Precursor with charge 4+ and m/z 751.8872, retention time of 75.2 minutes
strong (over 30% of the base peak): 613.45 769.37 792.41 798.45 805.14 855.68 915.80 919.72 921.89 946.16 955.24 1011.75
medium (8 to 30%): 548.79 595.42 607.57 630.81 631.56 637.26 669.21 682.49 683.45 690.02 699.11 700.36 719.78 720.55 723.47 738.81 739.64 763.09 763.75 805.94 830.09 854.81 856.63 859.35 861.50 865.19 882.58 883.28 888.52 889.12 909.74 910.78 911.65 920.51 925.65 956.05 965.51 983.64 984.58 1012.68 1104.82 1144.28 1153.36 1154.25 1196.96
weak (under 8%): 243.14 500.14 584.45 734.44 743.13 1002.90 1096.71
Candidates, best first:
  IEVASLSPWLAQTVADM[+15.9949]LTEGFQEKPK: 0.98
Formula: C135H214N32O43S; Precursor mass error: -2.2 ppm; Explained intensity: 61%; Bond coverage: 10 of 26; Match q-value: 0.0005; Order not shown by the fragments: I1-E2, V3-S5, V14-K27
Explained peaks: [(805.14, "y14(2+)"), (855.68, "y15(2+)"), (919.72, "y16(2+)"), (955.24, "y17(2+)"), (637.26, "y17(3+)"), (1011.75, "y18(2+)"), (1104.82, "y19(2+)"), (1153.36, "y20(2+)"), (769.37, "y20(3+)"), (1196.96, "y21(2+)"), (798.45, "y21(3+)"), (921.89, "y25(3+)"), (243.14, "b2"), (500.14, "b5"), (613.45, "b6"), (700.36, "b7"), (983.64, "b9"), (1096.71, "b10"), (584.45, "b11(2+)"), (699.11, "b13(2+)"), (946.16, "y17-H2O(2+)"), (595.42, "b6-H2O"), (682.49, "b7-H2O"), (965.51, "b9-H2O"), (690.02, "b13-H2O(2+)"), (739.64, "b14-H2O(2+)"), (984.58, "b9 M+1")]

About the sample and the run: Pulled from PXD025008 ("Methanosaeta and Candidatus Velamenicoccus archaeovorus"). Sample conditions: run type: fraction series; organism: Methanosaeta and Candidatus Velamenicoccus archaeovorus (enrichment culture); material: cells; medium: methanogenic medium with limonene as carbon source; fraction: gel slice 10. Protease for the digest: trypsin. The peptide ions were fragmented by CID; the mass spectrometer was LTQ Orbitrap Velos. Low-resolution MS/MS; allow 0.5 m/z on fragment masses.